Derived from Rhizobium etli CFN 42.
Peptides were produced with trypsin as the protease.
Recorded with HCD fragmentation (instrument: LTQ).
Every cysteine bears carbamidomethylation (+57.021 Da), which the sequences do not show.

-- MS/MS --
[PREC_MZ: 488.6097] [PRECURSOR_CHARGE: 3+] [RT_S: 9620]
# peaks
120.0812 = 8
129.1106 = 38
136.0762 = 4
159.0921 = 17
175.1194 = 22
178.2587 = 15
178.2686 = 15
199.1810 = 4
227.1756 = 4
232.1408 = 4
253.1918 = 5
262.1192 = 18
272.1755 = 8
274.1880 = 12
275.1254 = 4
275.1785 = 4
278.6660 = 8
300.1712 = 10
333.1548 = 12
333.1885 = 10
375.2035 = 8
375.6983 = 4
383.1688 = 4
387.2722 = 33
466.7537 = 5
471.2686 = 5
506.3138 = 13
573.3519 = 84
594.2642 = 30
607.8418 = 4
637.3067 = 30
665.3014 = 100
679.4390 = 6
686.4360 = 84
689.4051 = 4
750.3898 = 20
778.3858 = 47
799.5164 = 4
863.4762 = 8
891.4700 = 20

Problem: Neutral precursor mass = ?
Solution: The expression (m/z − 1.00728) × 3 evaluates to 1462.807 Da.

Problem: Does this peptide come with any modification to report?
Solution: Yep: cyclisation to pyroglutamate on the N-terminus.

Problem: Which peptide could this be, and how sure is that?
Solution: [-17.0265]-QDRPNAILWLVR (prob. 0.99)

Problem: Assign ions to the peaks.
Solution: 159.0921 imm. W | 175.1194 y1 | 199.1810 internal IL-CO | 227.1756 internal IL | 272.1755 internal LW-CO | 274.1880 y2 | 278.6660 y4-NH3++ | 300.1712 internal LW | 333.1548 b6++ | 383.1688 b3 | 387.2722 y3 | 573.3519 y4 | 594.2642 b5 | 637.3067 a6 | 665.3014 b6 | 686.4360 y5 | 750.3898 a7 | 778.3858 b7 | 799.5164 y6 | 863.4762 a8 | 891.4700 b8

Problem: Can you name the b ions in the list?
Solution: b3, b5, b6, b7 and b8.

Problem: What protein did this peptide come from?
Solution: Hypothetical conserved protein (RHE_CH04113, Q2K2T0), residues 102 to 113.

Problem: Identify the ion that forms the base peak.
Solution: At m/z 665.3014: b6, corresponding to the first 6 residues (QDRPNA), charge 1+.

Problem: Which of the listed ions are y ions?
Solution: y1, y2, y3, y4, y5 and y6.